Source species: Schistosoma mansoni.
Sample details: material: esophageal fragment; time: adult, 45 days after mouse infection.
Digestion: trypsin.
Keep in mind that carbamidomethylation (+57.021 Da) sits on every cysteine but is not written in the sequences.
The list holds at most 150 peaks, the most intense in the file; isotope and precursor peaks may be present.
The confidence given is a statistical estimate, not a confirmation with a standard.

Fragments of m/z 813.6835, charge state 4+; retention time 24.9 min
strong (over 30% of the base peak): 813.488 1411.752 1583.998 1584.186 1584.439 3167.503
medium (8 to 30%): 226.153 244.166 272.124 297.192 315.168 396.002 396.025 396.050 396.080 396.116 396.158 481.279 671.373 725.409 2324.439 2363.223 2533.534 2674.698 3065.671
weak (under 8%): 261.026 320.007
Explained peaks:
244.166 → y2 +PK
671.373 → y7
1411.752 → y15
315.168 → b4
226.153 → y2-H2O
First choice: AAATSTTEPTVTTKPSPAKPAASNTAKPAASTPK (60%)
Neutral mass: 3250.705 Da